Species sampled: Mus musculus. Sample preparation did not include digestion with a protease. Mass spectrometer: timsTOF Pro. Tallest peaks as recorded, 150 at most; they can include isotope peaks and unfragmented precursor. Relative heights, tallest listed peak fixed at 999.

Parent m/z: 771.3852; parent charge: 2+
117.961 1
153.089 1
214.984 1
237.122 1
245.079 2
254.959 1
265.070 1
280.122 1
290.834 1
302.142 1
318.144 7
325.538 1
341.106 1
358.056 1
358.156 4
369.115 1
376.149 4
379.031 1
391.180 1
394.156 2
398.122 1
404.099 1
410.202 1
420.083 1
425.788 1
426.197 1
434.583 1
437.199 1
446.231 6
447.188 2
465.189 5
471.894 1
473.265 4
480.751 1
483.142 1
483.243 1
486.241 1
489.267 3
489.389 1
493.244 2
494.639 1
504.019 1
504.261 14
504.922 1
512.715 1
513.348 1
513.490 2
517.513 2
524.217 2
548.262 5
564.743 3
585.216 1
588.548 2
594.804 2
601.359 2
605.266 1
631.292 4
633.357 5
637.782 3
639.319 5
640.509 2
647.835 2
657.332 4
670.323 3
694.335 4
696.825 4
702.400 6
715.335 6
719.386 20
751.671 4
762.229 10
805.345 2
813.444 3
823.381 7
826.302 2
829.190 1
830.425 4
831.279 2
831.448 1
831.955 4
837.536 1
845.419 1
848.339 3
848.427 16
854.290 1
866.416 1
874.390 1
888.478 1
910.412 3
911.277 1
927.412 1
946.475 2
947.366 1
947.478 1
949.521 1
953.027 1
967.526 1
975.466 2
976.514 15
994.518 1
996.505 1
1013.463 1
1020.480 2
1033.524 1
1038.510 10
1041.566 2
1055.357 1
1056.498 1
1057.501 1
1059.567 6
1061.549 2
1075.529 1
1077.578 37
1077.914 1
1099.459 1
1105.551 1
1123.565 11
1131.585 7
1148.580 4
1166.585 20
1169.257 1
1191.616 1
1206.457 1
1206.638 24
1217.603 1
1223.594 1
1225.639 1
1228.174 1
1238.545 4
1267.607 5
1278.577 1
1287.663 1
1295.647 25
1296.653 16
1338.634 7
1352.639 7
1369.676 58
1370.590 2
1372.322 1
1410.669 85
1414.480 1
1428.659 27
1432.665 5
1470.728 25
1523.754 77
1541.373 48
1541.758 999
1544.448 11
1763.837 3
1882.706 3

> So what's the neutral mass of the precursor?
In daltons, 1540.756, from (m/z − 1.00728) × 2.

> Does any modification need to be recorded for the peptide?
Nope.

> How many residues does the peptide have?
13 residues.

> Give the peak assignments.
y4 at 504.26, y6 at 719.39, y7 at 848.43, y8 at 976.51, y9 at 1077.58, y10 at 1206.64, y11 at 1369.68, y12 at 1470.73, b4 at 465.19, b6 at 694.34, b7 at 823.38, b8 at 910.41, b9 at 1038.51, b10 at 1166.59, b11 at 1295.65, b12 at 1410.67, y3-H2O at 358.16, y7-H2O at 830.43, y9-H2O at 1059.57, y10-H2O++ at 594.80, y11-NH3 at 1352.64, b3-H2O at 318.14, b4-H2O at 447.19, b9-H2O at 1020.48, b10-H2O at 1148.58, b11-H2O++ at 639.32, b12-H2O++ at 696.83, a4 at 437.20, parent at 1541.76, int. TYE-H2O at 376.15, int. TYE at 394.16, b11 13C at 1296.65

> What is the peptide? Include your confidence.
ATYETKESKKEDL 99%

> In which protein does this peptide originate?
Cofilin-1 (Cfl1, P18760), residues 87 to 99 (shared; other genes: 1).

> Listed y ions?
y4, y6, y7, y8, y9, y10, y11 and y12.

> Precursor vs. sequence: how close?
m/z (calc) = 771.3883; error = -4.0 ppm.

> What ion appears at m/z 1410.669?
The m/z 1410.669 peak is b12, meaning the first 12 residues (ATYETKESKKED), charge 1+.